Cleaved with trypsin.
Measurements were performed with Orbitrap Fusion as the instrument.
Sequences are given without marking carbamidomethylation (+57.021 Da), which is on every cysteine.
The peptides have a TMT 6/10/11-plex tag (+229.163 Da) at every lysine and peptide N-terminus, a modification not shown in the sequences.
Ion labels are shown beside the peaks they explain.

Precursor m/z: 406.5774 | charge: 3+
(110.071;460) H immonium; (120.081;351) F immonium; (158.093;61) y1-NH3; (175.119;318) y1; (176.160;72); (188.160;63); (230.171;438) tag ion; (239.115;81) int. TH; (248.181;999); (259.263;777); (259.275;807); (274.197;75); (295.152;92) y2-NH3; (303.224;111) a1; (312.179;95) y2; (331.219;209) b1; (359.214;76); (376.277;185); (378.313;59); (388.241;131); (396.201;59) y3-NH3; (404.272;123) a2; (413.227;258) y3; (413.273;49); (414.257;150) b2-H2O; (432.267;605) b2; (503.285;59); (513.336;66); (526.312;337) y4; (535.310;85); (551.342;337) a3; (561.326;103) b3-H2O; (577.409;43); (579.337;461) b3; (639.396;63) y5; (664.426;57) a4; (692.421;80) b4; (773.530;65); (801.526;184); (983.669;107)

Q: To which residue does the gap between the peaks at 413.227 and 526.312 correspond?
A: With a residue mass of 113.084, leucine or isoleucine (L/I) matches the gap of 113.085.

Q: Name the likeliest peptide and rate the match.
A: TTFILTHR
Chance of being right: 99%
Competing matches: none found

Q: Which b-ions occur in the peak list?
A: b1, b2, b3 and b4.

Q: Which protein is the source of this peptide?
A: Probable multidrug resistance ABC transporter ATP-binding/permease protein YheI (yheI, O07550), residues 525 to 532.